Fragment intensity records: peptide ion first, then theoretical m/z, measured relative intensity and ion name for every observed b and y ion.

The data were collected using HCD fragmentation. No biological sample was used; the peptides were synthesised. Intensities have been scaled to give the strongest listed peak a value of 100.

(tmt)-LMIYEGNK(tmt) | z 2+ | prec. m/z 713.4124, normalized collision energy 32
    (343.25, 81.0%) (b_1)
    (376.28, 25.0%) (y_1)
    (474.29, 100.0%) (b_2)
    (490.32, 12.0%) (y_2)
    (547.34, 67.0%) (y_3)
    (587.38, 71.0%) (b_3)
    (676.38, 43.0%) (y_4)
    (750.44, 32.0%) (b_4)
    (839.45, 90.0%) (y_5)
    (879.48, 41.0%) (b_5)
    (936.51, 10.0%) (b_6)
    (952.53, 48.0%) (y_6)
    (1050.55, 12.0%) (b_7)
    (1083.57, 67.0%) (y_7)

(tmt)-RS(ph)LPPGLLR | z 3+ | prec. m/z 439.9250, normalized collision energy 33
    (175.12, 23.0%) (y_1)
    (193.64, 24.0%) (b_1++)
    (277.14, 100.0%) (b_2++)
    (278.18, 12.0%) (y_5++)
    (288.20, 2.0%) (y_2)
    (326.71, 45.0%) (y_6++)
    (333.68, 6.0%) (b_3++)
    (382.21, 5.0%) (b_4++)
    (386.27, 9.0%) (b_1)
    (458.31, 13.0%) (y_4)
    (459.24, 6.0%) (b_6++)
    (515.79, 8.0%) (b_7++)
    (555.36, 57.0%) (y_5)
    (572.33, 2.0%) (b_8++)
    (652.41, 77.0%) (y_6)
    (765.50, 15.0%) (y_7)

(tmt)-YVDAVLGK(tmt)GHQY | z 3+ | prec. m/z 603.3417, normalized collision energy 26
    (182.08, 2.5%) (y_1)
    (310.14, 17.3%) (y_2)
    (447.20, 6.2%) (y_3)
    (459.75, 14.8%) (y_6++)
    (504.22, 7.4%) (y_4)
    (516.30, 29.6%) (y_7++)
    (601.35, 38.3%) (y_9++)
    (607.33, 40.7%) (b_3)
    (652.90, 38.3%) (b_8++)
    (678.37, 30.9%) (b_4)
    (681.41, 40.7%) (b_9++)
    (708.40, 3.7%) (y_11++)
    (749.94, 100.0%) (b_10++)
    (777.43, 54.3%) (b_5)
    (861.48, 4.9%) (y_5)
    (890.52, 14.8%) (b_6)
    (918.50, 28.4%) (y_6)
    (1031.58, 13.6%) (y_7)

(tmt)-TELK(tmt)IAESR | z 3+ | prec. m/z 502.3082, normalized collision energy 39
    (175.12, 27.0%) (y_1)
    (262.15, 100.0%) (y_2)
    (331.22, 5.0%) (b_1)
    (391.19, 2.0%) (y_3)
    (460.26, 14.0%) (b_2)
    (462.23, 6.0%) (y_4)
    (465.80, 43.0%) (b_4++)
    (466.79, 6.0%) (y_6++)
    (522.35, 28.0%) (b_5++)
    (523.33, 14.0%) (y_7++)
    (557.87, 36.0%) (b_6++)
    (573.34, 6.0%) (b_3)
    (575.31, 7.0%) (y_5)
    (587.85, 8.0%) (y_8++)
    (622.39, 65.0%) (b_7++)
    (665.90, 24.0%) (b_8++)

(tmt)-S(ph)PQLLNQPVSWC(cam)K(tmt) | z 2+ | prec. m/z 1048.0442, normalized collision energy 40
    (376.28, 76.0%) (y_1)
    (397.17, 100.0%) (b_1)
    (536.31, 91.0%) (y_2)
    (622.28, 21.0%) (b_3)
    (722.39, 41.0%) (y_3)
    (735.36, 15.0%) (b_4)
    (809.42, 72.0%) (y_4)
    (908.49, 8.0%) (y_5)
    (962.49, 5.0%) (b_6)
    (1005.54, 95.0%) (y_6)
    (1090.55, 4.0%) (b_7)
    (1133.60, 7.0%) (y_7)
    (1247.64, 15.0%) (y_8)
    (1360.72, 7.0%) (y_9)
    (1473.81, 4.0%) (y_10)
    (1698.92, 4.0%) (y_12)

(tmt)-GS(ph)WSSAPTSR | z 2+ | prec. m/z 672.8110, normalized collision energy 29
    (175.12, 77.0%) (y_1)
    (262.15, 21.0%) (y_2)
    (287.19, 44.0%) (b_1)
    (363.20, 5.0%) (y_3)
    (454.19, 73.0%) (b_2)
    (460.25, 100.0%) (y_4)
    (531.29, 49.0%) (y_5)
    (618.32, 54.0%) (y_6)
    (640.27, 4.0%) (b_3)
    (705.35, 50.0%) (y_7)
    (727.30, 7.0%) (b_4)
    (814.33, 3.0%) (b_5)
    (885.37, 20.0%) (b_6)
    (891.43, 94.0%) (y_8)
    (1083.47, 2.0%) (b_8)
    (1170.50, 4.0%) (b_9)

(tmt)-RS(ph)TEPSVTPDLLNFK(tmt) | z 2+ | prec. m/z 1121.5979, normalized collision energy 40
    (376.28, 100.0%) (y_1)
    (386.27, 34.0%) (b_1)
    (523.34, 40.0%) (y_2)
    (637.39, 31.0%) (y_3)
    (750.47, 16.0%) (y_4)
    (783.36, 9.0%) (b_4)
    (863.56, 33.0%) (y_5)
    (1075.63, 20.0%) (y_7)
    (1176.68, 7.0%) (y_8)
    (1459.84, 7.0%) (y_11)

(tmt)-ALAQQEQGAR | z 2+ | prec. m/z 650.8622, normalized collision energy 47
    (175.12, 100.0%) (y_1)
    (246.16, 5.0%) (y_2)
    (301.21, 87.0%) (b_1)
    (303.18, 16.0%) (y_3)
    (414.29, 72.0%) (b_2)
    (431.24, 38.0%) (y_4)
    (485.33, 76.0%) (b_3)
    (560.28, 6.0%) (y_5)
    (613.39, 45.0%) (b_4)
    (688.34, 8.0%) (y_6)
    (741.45, 19.0%) (b_5)
    (816.40, 8.0%) (y_7)
    (870.49, 13.0%) (b_6)
    (1000.52, 11.0%) (y_9)

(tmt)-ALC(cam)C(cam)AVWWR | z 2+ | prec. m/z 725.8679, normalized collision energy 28
    (175.12, 96.0%) (y_1)
    (301.21, 52.0%) (b_1)
    (361.20, 12.0%) (y_2)
    (414.29, 40.0%) (b_2)
    (547.28, 19.0%) (y_3)
    (574.32, 14.0%) (b_3)
    (646.35, 11.0%) (y_4)
    (734.35, 14.0%) (b_4)
    (805.39, 35.0%) (b_5)
    (904.46, 100.0%) (b_6)
    (1037.44, 33.0%) (y_7)
    (1090.54, 47.0%) (b_7)
    (1150.53, 37.0%) (y_8)
    (1276.62, 16.0%) (b_8)

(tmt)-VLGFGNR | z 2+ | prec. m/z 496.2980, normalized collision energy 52
    (175.12, 93.0%) (y_1)
    (289.16, 6.0%) (y_2)
    (329.24, 100.0%) (b_1)
    (346.18, 10.0%) (y_3)
    (442.32, 53.0%) (b_2)
    (493.25, 7.0%) (y_4)
    (499.34, 84.0%) (b_3)
    (550.27, 11.0%) (y_5)
    (646.41, 6.0%) (b_4)
    (663.36, 10.0%) (y_6)
    (703.43, 5.0%) (b_5)

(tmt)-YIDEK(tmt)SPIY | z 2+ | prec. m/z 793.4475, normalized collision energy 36
    (295.17, 4.0%) (y_2)
    (392.22, 9.0%) (y_3)
    (393.23, 67.0%) (b_1)
    (479.25, 4.0%) (y_4)
    (506.32, 26.0%) (b_2)
    (554.33, 33.0%) (b_5++)
    (597.84, 62.0%) (b_6++)
    (621.34, 100.0%) (b_3)
    (646.37, 14.0%) (b_7++)
    (702.91, 54.0%) (b_8++)
    (750.39, 32.0%) (b_4)
    (836.51, 17.0%) (y_5)
    (965.55, 40.0%) (y_6)
    (1080.58, 18.0%) (y_7)
    (1107.65, 7.0%) (b_5)
    (1193.66, 16.0%) (y_8)
    (1194.68, 17.0%) (b_6)

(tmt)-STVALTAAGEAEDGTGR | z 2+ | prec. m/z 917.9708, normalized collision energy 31
    (175.12, 6.2%) (y_1)
    (317.20, 14.1%) (b_1)
    (390.21, 100.0%) (y_4)
    (418.25, 18.8%) (b_2)
    (505.24, 15.6%) (y_5)
    (517.32, 31.2%) (b_3)
    (588.36, 40.6%) (b_4)
    (634.28, 3.1%) (y_6)
    (701.44, 37.5%) (b_5)
    (705.32, 20.3%) (y_7)
    (802.49, 23.4%) (b_6)
    (873.52, 20.3%) (b_7)
    (891.38, 17.2%) (y_9)
    (944.56, 25.0%) (b_8)
    (962.42, 21.9%) (y_10)
    (1001.58, 3.1%) (b_9)
    (1033.45, 25.0%) (y_11)
    (1130.63, 20.3%) (b_10)
    (1134.50, 39.1%) (y_12)
    (1201.66, 6.2%) (b_11)
    (1247.59, 23.4%) (y_13)
    (1318.62, 42.2%) (y_14)
    (1330.71, 12.5%) (b_12)
    (1417.69, 15.6%) (y_15)
    (1445.73, 53.1%) (b_13)
    (1518.74, 10.9%) (y_16)

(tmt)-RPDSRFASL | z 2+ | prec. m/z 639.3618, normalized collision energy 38
    (132.10, 3.0%) (y_1)
    (219.13, 8.0%) (y_2)
    (386.27, 37.0%) (b_1)
    (421.25, 14.0%) (b_5++)
    (494.78, 4.0%) (b_6++)
    (530.30, 8.0%) (b_7++)
    (573.81, 21.0%) (b_8++)
    (593.34, 3.0%) (y_5)
    (598.35, 69.0%) (b_3)
    (680.37, 100.0%) (y_6)
    (892.45, 37.0%) (y_8)